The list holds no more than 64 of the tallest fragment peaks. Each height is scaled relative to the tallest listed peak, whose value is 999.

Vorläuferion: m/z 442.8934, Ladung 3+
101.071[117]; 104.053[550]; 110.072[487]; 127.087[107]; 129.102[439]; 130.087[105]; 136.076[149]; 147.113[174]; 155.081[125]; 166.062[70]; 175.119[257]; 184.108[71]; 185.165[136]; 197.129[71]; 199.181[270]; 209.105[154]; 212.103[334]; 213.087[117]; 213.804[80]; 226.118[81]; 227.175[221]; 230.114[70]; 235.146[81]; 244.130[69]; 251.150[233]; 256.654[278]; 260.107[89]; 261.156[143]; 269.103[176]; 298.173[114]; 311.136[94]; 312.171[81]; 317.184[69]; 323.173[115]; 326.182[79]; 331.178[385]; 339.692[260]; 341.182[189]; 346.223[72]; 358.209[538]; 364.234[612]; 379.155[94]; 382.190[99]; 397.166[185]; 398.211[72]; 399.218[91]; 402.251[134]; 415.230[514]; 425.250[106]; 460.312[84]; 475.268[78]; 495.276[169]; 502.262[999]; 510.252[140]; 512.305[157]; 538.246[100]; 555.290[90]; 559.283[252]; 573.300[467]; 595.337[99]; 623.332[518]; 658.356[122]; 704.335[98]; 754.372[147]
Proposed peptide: LLHMQMASGPNK (99%)
PTMs: none | Monoisotopic mass: 1325.6584 Da | Intensity explained: 67% | Source protein: Retinal guanylyl cyclase 1 (Gucy2e, P52785) | Location: 494-505 | Protein's organism: Mus musculus | Measured neutral mass: 1325.658 Da | Stretches of unproven order: none
Peak assignments: 101.071 imm. Q, 104.053 imm. M, 110.072 imm. H, 127.087 int. GP-CO, 129.102 y1-H2O, 130.087 y1-NH3, 147.113 y1, 155.081 int. GP, 184.108 int. PN-CO, 199.181 a2, 212.103 int. PN, 227.175 b2, 244.130 y2-NH3, 251.150 int. LH, 260.107 int. MQ, 261.156 y2, 312.171 b5++, 341.182 y3-NH3, 346.223 b3-H2O, 358.209 y3, 364.234 b3, 382.190 int. LHM, 397.166 int. HMQ, 415.230 y4, 495.276 b4, 502.262 y5, 510.252 int. LHMQ, 555.290 y6-H2O, 573.300 y6, 595.337 a5, 623.332 b5, 704.335 y7, 754.372 b6

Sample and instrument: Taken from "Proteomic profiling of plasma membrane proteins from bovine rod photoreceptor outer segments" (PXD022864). The study's record names Bos taurus and Mus musculus. Sample details: material: retina serial section; section number: 2. The enzyme used for digestion was trypsin. Fragmentation: HCD; instrument: Q Exactive HF.